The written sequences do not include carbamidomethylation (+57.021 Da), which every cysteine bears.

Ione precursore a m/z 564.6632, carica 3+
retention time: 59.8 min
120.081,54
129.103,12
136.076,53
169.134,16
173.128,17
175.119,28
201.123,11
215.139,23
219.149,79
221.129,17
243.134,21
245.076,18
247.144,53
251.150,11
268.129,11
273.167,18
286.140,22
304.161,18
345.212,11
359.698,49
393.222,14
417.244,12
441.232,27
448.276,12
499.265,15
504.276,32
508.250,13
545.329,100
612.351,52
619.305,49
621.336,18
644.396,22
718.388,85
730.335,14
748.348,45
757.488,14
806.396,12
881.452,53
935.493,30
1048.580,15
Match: TFLHLPPEIVPSTLK
Certainty: 0.90
Modifications: none
Molecular formula: C81H130N18O21
Calculated mass: 1690.9658 Da
Error: +1.2 ppm
Bond coverage: 6 of 14
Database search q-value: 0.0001
Species: Psylliodes chrysocephalus
Peak assignments: 545.329 [y5], 120.081 [immonium F], 612.351 [b5], 935.493 [b8], 286.140 [PST internal], 644.396 [y6], 273.167 [y5 2+], 221.129 [a2], 499.265 [b4], 1048.580 [b9], 448.276 [y4], 129.103 [y1-H2O], 268.129 [PST-H2O internal]
Probably co-isolated: LEQTLDELEDSLER [z=3] - 175.119 [y1], 243.134 [b2], 304.161 [y2], 417.244 [y3], 504.276 [y4], 619.305 [y5], 748.348 [y6]

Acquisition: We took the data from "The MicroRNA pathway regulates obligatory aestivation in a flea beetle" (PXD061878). This sample is of Psylliodes chrysocephalus origin. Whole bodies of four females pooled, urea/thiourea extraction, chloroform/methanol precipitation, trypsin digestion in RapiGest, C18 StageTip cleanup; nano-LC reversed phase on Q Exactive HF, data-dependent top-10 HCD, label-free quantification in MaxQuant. Sample conditions: material: whole body, adult females (pool of 4). The protease used was trypsin. Fragmentation was done with HCD.